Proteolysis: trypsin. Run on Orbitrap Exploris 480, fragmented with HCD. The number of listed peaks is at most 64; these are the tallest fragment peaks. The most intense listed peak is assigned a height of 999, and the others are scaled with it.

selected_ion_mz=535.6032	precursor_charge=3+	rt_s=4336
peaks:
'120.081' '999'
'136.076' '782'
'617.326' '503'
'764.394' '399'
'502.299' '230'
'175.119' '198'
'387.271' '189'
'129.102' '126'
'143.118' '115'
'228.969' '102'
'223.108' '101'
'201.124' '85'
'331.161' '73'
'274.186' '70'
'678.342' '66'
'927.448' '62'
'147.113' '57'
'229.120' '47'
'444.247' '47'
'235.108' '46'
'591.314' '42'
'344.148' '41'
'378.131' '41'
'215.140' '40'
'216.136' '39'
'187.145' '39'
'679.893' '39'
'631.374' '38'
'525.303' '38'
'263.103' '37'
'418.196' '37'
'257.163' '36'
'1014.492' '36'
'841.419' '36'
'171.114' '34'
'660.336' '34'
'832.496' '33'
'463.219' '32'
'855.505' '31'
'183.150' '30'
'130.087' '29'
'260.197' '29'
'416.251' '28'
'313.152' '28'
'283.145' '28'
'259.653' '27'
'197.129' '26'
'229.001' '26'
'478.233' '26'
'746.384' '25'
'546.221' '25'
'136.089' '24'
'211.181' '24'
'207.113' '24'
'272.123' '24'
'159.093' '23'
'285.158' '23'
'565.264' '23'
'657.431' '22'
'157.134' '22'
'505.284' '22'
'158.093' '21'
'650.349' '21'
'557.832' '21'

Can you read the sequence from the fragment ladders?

The precursor, m/z 535.6032 with charge state 3+, has neutral mass 1603.788 Da.

y series, C-terminal end first, starting from the mass of water plus a proton (19.018):
y1 175.119: +156.101 = R
y2 274.186: +99.067 = V
y3 387.271: +113.085 = L/I
y4 502.299: +115.028 = D
y5 617.326: +115.027 = D
y6 764.394: +147.068 = F
y7 927.448: +163.054 = Y
y8 1014.492: +87.044 = S
Difference between MH+ and the last y ion: 590.30 = residues not identified by this step

b series, read from the N-terminus, beginning at a proton (1.007):
b2 216.136: +215.129 = a gap that may be K + S (this step gives no order)
b3 331.161: +115.025 = D
b4 444.247: +113.086 = L/I
b5 591.314: +147.067 = F
b6 678.342: +87.028 = S
b7 841.419: +163.077 = Y

Together the steps give {215.129}DLFSYFDDLVR, with each open stretch written as its mass. L stands for leucine or isoleucine, which have the same mass.

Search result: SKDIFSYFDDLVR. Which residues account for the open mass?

SK weighs 215.127, for the gap of 215.129.
The whole peptide comes to 1603.788 Da, against 1603.788 measured.

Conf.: confident
What each peak is:
* 120.081 = imm. F
* 136.076 = imm. Y
* 158.093 = y(1)-17
* 175.119 = y(1)
* 201.124 = internal DI-28
* 207.113 = internal FS-28
* 216.136 = b(2)
* 229.120 = internal DI
* 235.108 = internal FS
* 257.163 = y(2)-17
* 263.103 = internal FD
* 274.186 = y(2)
* 313.152 = b(3)-18
* 331.161 = b(3)
* 344.148 = internal DDL
* 378.131 = internal FDD
* 387.271 = y(3)
* 416.251 = a(4)
* 444.247 = b(4)
* 463.219 = internal DIFS
* 502.299 = y(4)
* 591.314 = b(5)
* 617.326 = y(5)
* 650.349 = a(6)
* 660.336 = b(6)-18
* 678.342 = b(6)
* 746.384 = y(6)-18
* 764.394 = y(6)
* 841.419 = b(7)
* 927.448 = y(7)
* 1014.492 = y(8)